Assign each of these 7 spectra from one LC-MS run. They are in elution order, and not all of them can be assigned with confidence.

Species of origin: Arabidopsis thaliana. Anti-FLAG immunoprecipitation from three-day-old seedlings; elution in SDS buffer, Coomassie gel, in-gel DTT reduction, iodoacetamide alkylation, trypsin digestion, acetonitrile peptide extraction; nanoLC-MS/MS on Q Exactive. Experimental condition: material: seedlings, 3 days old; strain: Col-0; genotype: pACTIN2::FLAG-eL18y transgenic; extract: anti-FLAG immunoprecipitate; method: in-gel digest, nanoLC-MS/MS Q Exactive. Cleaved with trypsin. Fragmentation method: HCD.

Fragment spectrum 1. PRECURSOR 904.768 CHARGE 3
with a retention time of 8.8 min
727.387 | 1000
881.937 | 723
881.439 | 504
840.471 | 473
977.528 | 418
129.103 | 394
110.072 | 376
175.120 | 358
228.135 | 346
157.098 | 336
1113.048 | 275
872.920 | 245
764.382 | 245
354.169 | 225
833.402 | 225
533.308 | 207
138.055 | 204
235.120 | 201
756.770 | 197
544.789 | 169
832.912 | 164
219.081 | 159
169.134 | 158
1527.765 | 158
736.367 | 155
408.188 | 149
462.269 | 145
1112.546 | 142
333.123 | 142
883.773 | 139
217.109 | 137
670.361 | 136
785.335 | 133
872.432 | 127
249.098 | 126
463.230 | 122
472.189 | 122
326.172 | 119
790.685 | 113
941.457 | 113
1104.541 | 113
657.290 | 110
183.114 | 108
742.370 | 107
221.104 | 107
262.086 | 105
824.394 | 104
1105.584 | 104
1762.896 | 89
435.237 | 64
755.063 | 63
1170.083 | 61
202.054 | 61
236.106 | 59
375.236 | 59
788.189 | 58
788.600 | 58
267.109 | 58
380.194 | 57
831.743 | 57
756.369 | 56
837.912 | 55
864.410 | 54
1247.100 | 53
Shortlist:
1) GVAM[+15.9949]NPVEHPHGGGNHQHIGHASTVR 99%
Modified residues: oxidation on M4 | Theoretical neutral mass: 2711.2847 Da | Explained intensity: 72% | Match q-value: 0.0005
Fragment ions:
727.387 | 1000 "y7"
881.937 | 723 "y17++ M+1"
881.439 | 504 "y17++"
840.471 | 473 "y8"
977.528 | 418 "y9"
129.103 | 394 "a2"
110.072 | 376 "imm H"
175.120 | 358 "y1"
228.135 | 346 "b3"
157.098 | 336 "b2"
1113.048 | 275 "y21++ M+1"
872.920 | 245 "y17-NH3++"
764.382 | 245 "y15++"
354.169 | 225 "?"
833.402 | 225 "?"
533.308 | 207 "y5"
138.055 | 204 "?"
235.120 | 201 "HP internal"
756.770 | 197 "?"
544.789 | 169 "y10-NH3++"
832.912 | 164 "y16++"
219.081 | 159 "AM[+15.9949] internal"
169.134 | 158 "?"
1527.765 | 158 "y15"
736.367 | 155 "?"
408.188 | 149 "?"
462.269 | 145 "y4"
1112.546 | 142 "y21++"
333.123 | 142 "AM[+15.9949]N internal"
883.773 | 139 "?"
217.109 | 137 "?"
670.361 | 136 "y6"
785.335 | 133 "?"
872.432 | 127 "y17-H2O++"
249.098 | 126 "EH-H2O internal"
463.230 | 122 "PVEH internal"
472.189 | 122 "b5-NH3"
326.172 | 119 "PVE internal"
790.685 | 113 "?"
941.457 | 113 "y18-NH3++"
1104.541 | 113 "?"
657.290 | 110 "?"
183.114 | 108 "?"
742.370 | 107 "?"
221.104 | 107 "?"
262.086 | 105 "M[+15.9949]N internal"
824.394 | 104 "y16-NH3++"
1105.584 | 104 "y10"
1762.896 | 89 "?"
435.237 | 64 "?"
755.063 | 63 "?"
1170.083 | 61 "?"
202.054 | 61 "?"
236.106 | 59 "?"
375.236 | 59 "y3"
788.189 | 58 "?"
788.600 | 58 "?"
267.109 | 58 "EH internal"
380.194 | 57 "?"
831.743 | 57 "?"
756.369 | 56 "?"
837.912 | 55 "?"
864.410 | 54 "?"
1247.100 | 53 "?"

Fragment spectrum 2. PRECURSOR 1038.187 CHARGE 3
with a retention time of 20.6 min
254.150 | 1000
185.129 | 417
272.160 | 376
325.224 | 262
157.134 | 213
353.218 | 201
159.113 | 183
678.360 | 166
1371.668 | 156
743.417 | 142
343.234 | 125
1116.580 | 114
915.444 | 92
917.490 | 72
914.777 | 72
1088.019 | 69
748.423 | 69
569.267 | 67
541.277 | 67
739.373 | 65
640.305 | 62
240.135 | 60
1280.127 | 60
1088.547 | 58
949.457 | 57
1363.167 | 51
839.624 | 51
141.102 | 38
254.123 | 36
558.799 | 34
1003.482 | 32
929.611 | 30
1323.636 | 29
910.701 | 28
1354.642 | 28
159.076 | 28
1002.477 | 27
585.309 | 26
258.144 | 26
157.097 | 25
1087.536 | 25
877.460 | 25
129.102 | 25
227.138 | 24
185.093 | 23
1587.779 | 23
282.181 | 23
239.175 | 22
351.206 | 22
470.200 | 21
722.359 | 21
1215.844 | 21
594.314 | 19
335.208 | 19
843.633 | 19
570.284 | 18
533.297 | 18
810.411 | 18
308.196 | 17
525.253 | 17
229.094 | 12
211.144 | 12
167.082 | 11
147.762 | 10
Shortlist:
1) LASVPSGGGGGVAVASATSGGGGGGGAPAAESKKEEK 90%
Modified residues: none | Theoretical neutral mass: 3111.5432 Da | Explained intensity: 58% | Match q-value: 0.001
Fragment ions:
254.150 | 1000 "b3-H2O"
185.129 | 417 "b2"
272.160 | 376 "b3"
325.224 | 262 "?"
157.134 | 213 "a2"
353.218 | 201 "b4-H2O"
159.113 | 183 "?"
678.360 | 166 "?"
1371.668 | 156 "y33++"
743.417 | 142 "?"
343.234 | 125 "?"
1116.580 | 114 "y10"
915.444 | 92 "?"
917.490 | 72 "?"
914.777 | 72 "?"
1088.019 | 69 "?"
748.423 | 69 "y6"
569.267 | 67 "?"
541.277 | 67 "?"
739.373 | 65 "?"
640.305 | 62 "?"
240.135 | 60 "APA internal"
1280.127 | 60 "?"
1088.547 | 58 "?"
949.457 | 57 "?"
1363.167 | 51 "y33-NH3++"
839.624 | 51 "?"
141.102 | 38 "?"
254.123 | 36 "?"
558.799 | 34 "y10++"
1003.482 | 32 "?"
929.611 | 30 "?"
1323.636 | 29 "?"
910.701 | 28 "?"
1354.642 | 28 "?"
159.076 | 28 "AS internal"
1002.477 | 27 "y23++"
585.309 | 26 "y11-H2O++"
258.144 | 26 "y2-H2O"
157.097 | 25 "GV internal"
1087.536 | 25 "y25++"
877.460 | 25 "y7"
129.102 | 25 "y1-H2O"
227.138 | 24 "?"
185.093 | 23 "PS internal"
1587.779 | 23 "?"
282.181 | 23 "?"
239.175 | 22 "?"
351.206 | 22 "?"
470.200 | 21 "?"
722.359 | 21 "?"
1215.844 | 21 "?"
594.314 | 19 "y11++"
335.208 | 19 "?"
843.633 | 19 "?"
570.284 | 18 "?"
533.297 | 18 "y4"
810.411 | 18 "?"
308.196 | 17 "?"
525.253 | 17 "?"
229.094 | 12 "GGGG internal"
211.144 | 12 "?"
167.082 | 11 "PS-H2O internal"
147.762 | 10 "?"

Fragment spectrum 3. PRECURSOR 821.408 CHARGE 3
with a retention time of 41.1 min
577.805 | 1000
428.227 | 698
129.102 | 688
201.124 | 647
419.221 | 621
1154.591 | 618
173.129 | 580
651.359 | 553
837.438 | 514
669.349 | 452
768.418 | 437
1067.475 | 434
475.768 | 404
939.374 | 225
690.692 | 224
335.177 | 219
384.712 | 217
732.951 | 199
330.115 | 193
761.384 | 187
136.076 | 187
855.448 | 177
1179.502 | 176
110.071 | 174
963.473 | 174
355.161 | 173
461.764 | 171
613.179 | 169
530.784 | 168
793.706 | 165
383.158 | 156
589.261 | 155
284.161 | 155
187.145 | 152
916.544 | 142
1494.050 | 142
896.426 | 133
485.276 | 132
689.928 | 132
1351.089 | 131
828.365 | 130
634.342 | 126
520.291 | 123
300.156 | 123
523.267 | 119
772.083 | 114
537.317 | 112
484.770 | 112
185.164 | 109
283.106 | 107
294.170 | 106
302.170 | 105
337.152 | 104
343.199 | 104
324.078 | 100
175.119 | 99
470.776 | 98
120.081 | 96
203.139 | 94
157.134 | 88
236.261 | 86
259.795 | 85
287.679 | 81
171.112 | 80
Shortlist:
1) HRVFEVSLADLQGDEDNAYRK 99%
Modified residues: none | Theoretical neutral mass: 2461.1986 Da | Explained intensity: 66% | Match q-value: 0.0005 | From protein: Small ribosomal subunit protein eS1z (RPS3AA, Q9CAV0)
Fragment ions:
577.805 | 1000 "b10++"
428.227 | 698 "b7++"
129.102 | 688 "y1-H2O"
201.124 | 647 "SL internal"
419.221 | 621 "b7-H2O++"
1154.591 | 618 "b10"
173.129 | 580 "SL-CO internal"
651.359 | 553 "y5"
837.438 | 514 "b7-H2O"
669.349 | 452 "b5"
768.418 | 437 "b6"
1067.475 | 434 "y9"
475.768 | 404 "b8-H2O++"
939.374 | 225 "?"
690.692 | 224 "?"
335.177 | 219 "b5++"
384.712 | 217 "b6++"
732.951 | 199 "?"
330.115 | 193 "?"
761.384 | 187 "?"
136.076 | 187 "imm Y"
855.448 | 177 "b7"
1179.502 | 176 "?"
110.071 | 174 "imm H"
963.473 | 174 "?"
355.161 | 173 "?"
461.764 | 171 "?"
613.179 | 169 "?"
530.784 | 168 "?"
793.706 | 165 "?"
383.158 | 156 "?"
589.261 | 155 "y10-H2O++"
284.161 | 155 "?"
187.145 | 152 "?"
916.544 | 142 "?"
1494.050 | 142 "?"
896.426 | 133 "?"
485.276 | 132 "b8++ M+1"
689.928 | 132 "?"
1351.089 | 131 "?"
828.365 | 130 "?"
634.342 | 126 "b11++"
520.291 | 123 "b9++"
300.156 | 123 "LAD internal"
523.267 | 119 "?"
772.083 | 114 "?"
537.317 | 112 "y4"
484.770 | 112 "b8++"
185.164 | 109 "?"
283.106 | 107 "?"
294.170 | 106 "b2"
302.170 | 105 "?"
337.152 | 104 "?"
343.199 | 104 "?"
324.078 | 100 "?"
175.119 | 99 "?"
470.776 | 98 "?"
120.081 | 96 "imm F"
203.139 | 94 "?"
157.134 | 88 "?"
236.261 | 86 "?"
259.795 | 85 "?"
287.679 | 81 "?"
171.112 | 80 "?"

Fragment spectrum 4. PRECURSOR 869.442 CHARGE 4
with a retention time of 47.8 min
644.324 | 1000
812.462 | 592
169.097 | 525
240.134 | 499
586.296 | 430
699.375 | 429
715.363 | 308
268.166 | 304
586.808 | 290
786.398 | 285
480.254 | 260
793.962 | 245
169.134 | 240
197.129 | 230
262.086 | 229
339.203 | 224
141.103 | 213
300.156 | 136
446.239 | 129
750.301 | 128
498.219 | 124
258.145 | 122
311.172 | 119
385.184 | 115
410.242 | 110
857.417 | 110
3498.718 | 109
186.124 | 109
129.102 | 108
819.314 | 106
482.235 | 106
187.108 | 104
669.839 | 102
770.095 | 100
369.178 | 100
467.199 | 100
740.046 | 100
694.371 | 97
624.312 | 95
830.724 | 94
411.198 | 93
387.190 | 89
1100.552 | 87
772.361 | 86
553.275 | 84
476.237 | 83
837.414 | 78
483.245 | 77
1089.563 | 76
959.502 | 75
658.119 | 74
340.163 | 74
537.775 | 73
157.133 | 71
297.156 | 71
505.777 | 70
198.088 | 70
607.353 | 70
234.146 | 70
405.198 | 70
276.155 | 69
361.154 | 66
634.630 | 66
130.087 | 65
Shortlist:
1) RNVTDLIM[+15.9949]NVGAGGGGGAPVAAAAPAAGGGAAAAPAAEEK 90%
Modified residues: oxidation on M8 | Theoretical neutral mass: 3473.7321 Da | Explained intensity: 72% | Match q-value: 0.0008 | From protein: Large ribosomal subunit protein P1w (RPP1A, Q8LCW9)
Fragment ions:
644.324 | 1000 "y6"
812.462 | 592 "b7"
169.097 | 525 "AP internal"
240.134 | 499 "AAP internal"
586.296 | 430 "b5"
699.375 | 429 "b6"
715.363 | 308 "y7"
268.166 | 304 "APV internal"
586.808 | 290 "b10++"
786.398 | 285 "y8"
480.254 | 260 "b8++"
793.962 | 245 "?"
169.134 | 240 "PV-CO internal"
197.129 | 230 "PV internal"
262.086 | 229 "M[+15.9949]N internal"
339.203 | 224 "APVA internal"
141.103 | 213 "AP-CO internal"
300.156 | 136 "?"
446.239 | 129 "?"
750.301 | 128 "?"
498.219 | 124 "PAAEE internal"
258.145 | 122 "y2-H2O"
311.172 | 119 "AAAP internal"
385.184 | 115 "y8-NH3++"
410.242 | 110 "PVAAA internal"
857.417 | 110 "?"
3498.718 | 109 "?"
186.124 | 109 "?"
129.102 | 108 "y1-H2O"
819.314 | 106 "?"
482.235 | 106 "?"
187.108 | 104 "?"
669.839 | 102 "y16++"
770.095 | 100 "?"
369.178 | 100 "PAAE internal"
467.199 | 100 "?"
740.046 | 100 "?"
694.371 | 97 "?"
624.312 | 95 "?"
830.724 | 94 "?"
411.198 | 93 "PAAGGG internal"
387.190 | 89 "y3-H2O"
1100.552 | 87 "?"
772.361 | 86 "?"
553.275 | 84 "?"
476.237 | 83 "y4"
837.414 | 78 "?"
483.245 | 77 "?"
1089.563 | 76 "?"
959.502 | 75 "b8"
658.119 | 74 "?"
340.163 | 74 "?"
537.775 | 73 "?"
157.133 | 71 "?"
297.156 | 71 "PAAG internal"
505.777 | 70 "?"
198.088 | 70 "?"
607.353 | 70 "?"
234.146 | 70 "?"
405.198 | 70 "y3"
276.155 | 69 "y2"
361.154 | 66 "M[+15.9949]NV internal"
634.630 | 66 "?"
130.087 | 65 "y1-NH3"

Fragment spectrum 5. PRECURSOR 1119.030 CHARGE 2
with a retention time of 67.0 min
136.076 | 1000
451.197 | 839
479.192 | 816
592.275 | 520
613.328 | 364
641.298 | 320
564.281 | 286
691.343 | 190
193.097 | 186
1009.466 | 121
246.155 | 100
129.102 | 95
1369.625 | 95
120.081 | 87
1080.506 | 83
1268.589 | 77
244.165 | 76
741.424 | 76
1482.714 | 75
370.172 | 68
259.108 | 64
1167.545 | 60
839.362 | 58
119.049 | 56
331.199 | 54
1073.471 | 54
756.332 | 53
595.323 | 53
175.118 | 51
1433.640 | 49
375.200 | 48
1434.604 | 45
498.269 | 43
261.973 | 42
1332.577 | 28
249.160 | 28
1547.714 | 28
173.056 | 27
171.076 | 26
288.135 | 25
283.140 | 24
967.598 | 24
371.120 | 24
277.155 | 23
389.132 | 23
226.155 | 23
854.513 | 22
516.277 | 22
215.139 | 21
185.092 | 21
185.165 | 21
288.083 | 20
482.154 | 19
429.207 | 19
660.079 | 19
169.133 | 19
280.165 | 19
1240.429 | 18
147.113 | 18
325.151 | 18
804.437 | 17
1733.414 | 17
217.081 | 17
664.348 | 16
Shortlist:
1) [-17.0265]-QFGYIVLTTSAGIM[+15.9949]DHEEAR 99%
Modified residues: cyclisation to pyroglutamate on the N-terminus and oxidation on M14 | Theoretical neutral mass: 2236.0470 Da | Explained intensity: 76% | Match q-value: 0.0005
Fragment ions:
136.076 | 1000 "imm Y"
451.197 | 839 "a4"
479.192 | 816 "b4"
592.275 | 520 "b5"
613.328 | 364 "?"
641.298 | 320 "y5"
564.281 | 286 "a5"
691.343 | 190 "b6"
193.097 | 186 "?"
1009.466 | 121 "y9-CH4SO"
246.155 | 100 "y2"
129.102 | 95 "?"
1369.625 | 95 "y13-CH4SO"
120.081 | 87 "imm F"
1080.506 | 83 "y10-CH4SO"
1268.589 | 77 "y12-CH4SO"
244.165 | 76 "?"
741.424 | 76 "?"
1482.714 | 75 "y14-CH4SO"
370.172 | 68 "?"
259.108 | 64 "b2"
1167.545 | 60 "y11-CH4SO"
839.362 | 58 "y7-CH4SO"
119.049 | 56 "?"
331.199 | 54 "?"
1073.471 | 54 "y9"
756.332 | 53 "y6"
595.323 | 53 "?"
175.118 | 51 "y1"
1433.640 | 49 "y13"
375.200 | 48 "y3"
1434.604 | 45 "?"
498.269 | 43 "?"
261.973 | 42 "?"
1332.577 | 28 "y12"
249.160 | 28 "YI-CO internal"
1547.714 | 28 "?"
173.056 | 27 "?"
171.076 | 26 "?"
288.135 | 25 "a3"
283.140 | 24 "?"
967.598 | 24 "?"
371.120 | 24 "?"
277.155 | 23 "YI internal"
389.132 | 23 "?"
226.155 | 23 "?"
854.513 | 22 "?"
516.277 | 22 "?"
215.139 | 21 "LT internal"
185.092 | 21 "?"
185.165 | 21 "?"
288.083 | 20 "?"
482.154 | 19 "?"
429.207 | 19 "?"
660.079 | 19 "?"
169.133 | 19 "?"
280.165 | 19 "?"
1240.429 | 18 "?"
147.113 | 18 "?"
325.151 | 18 "?"
804.437 | 17 "b7"
1733.414 | 17 "?"
217.081 | 17 "?"
664.348 | 16 "?"

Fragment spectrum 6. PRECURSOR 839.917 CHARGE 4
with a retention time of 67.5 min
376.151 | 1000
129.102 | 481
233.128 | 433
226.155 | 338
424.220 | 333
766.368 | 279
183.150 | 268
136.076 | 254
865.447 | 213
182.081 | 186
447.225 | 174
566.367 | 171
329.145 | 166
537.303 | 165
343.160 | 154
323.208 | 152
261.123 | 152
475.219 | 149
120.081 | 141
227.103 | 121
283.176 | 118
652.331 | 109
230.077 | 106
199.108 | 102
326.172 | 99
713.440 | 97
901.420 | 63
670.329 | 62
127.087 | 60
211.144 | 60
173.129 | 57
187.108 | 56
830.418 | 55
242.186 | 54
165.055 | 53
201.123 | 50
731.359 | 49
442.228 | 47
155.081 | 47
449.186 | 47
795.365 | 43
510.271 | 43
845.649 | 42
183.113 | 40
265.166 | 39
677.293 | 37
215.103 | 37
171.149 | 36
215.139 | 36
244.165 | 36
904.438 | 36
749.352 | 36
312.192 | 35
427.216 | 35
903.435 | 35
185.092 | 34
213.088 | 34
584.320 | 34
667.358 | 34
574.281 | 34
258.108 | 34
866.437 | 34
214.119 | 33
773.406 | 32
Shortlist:
1) GPKPGFM[+15.9949]VEGM[+15.9949]TLETVTPIPYDVVNDLKGGY 90%
Modified residues: oxidation on M7 and oxidation on M11 | Theoretical neutral mass: 3355.6356 Da | Explained intensity: 54% | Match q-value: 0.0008
Fragment ions:
376.151 | 1000 "PYD internal"
129.102 | 481 "?"
233.128 | 433 "?"
226.155 | 338 "?"
424.220 | 333 "y4"
766.368 | 279 "y7"
183.150 | 268 "?"
136.076 | 254 "imm Y"
865.447 | 213 "y8"
182.081 | 186 "y1"
447.225 | 174 "?"
566.367 | 171 "?"
329.145 | 166 "VND internal"
537.303 | 165 "y5"
343.160 | 154 "NDL internal"
323.208 | 152 "PKP internal"
261.123 | 152 "?"
475.219 | 149 "PYDV internal"
120.081 | 141 "imm F"
227.103 | 121 "?"
283.176 | 118 "b3"
652.331 | 109 "y6"
230.077 | 106 "?"
199.108 | 102 "?"
326.172 | 99 "?"
713.440 | 97 "?"
901.420 | 63 "?"
670.329 | 62 "y12++"
127.087 | 60 "a2"
211.144 | 60 "?"
173.129 | 57 "?"
187.108 | 56 "?"
830.418 | 55 "b8"
242.186 | 54 "?"
165.055 | 53 "?"
201.123 | 50 "?"
731.359 | 49 "b7"
442.228 | 47 "VNDL internal"
155.081 | 47 "b2"
449.186 | 47 "PGFM[+15.9949] internal"
795.365 | 43 "b15-H2O++"
510.271 | 43 "?"
845.649 | 42 "?"
183.113 | 40 "?"
265.166 | 39 "b3-H2O"
677.293 | 37 "PGFM[+15.9949]VE internal"
215.103 | 37 "?"
171.149 | 36 "?"
215.139 | 36 "?"
244.165 | 36 "?"
904.438 | 36 "b17++"
749.352 | 36 "y7-NH3"
312.192 | 35 "TPI internal"
427.216 | 35 "?"
903.435 | 35 "?"
185.092 | 34 "?"
213.088 | 34 "?"
584.320 | 34 "b6"
667.358 | 34 "b7-CH4SO"
574.281 | 34 "?"
258.108 | 34 "?"
866.437 | 34 "?"
214.119 | 33 "?"
773.406 | 32 "?"

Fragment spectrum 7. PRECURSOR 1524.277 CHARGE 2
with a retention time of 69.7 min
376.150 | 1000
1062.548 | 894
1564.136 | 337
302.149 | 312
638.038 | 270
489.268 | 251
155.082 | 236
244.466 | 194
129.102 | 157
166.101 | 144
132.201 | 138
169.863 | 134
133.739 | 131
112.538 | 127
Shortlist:
1) GPKPGFMVEGMTLETVTPIPYDVVNDLK 60%
Fragment ions:
376.150 | 1000 "PYD internal"
1062.548 | 894 "y9"
1564.136 | 337 "?"
302.149 | 312 "PGF internal"
638.038 | 270 "?"
489.268 | 251 "y4"
155.082 | 236 "b2"
244.466 | 194 "?"
129.102 | 157 "y1-H2O"
166.101 | 144 "?"
132.201 | 138 "?"
169.863 | 134 "?"
133.739 | 131 "?"
112.538 | 127 "?"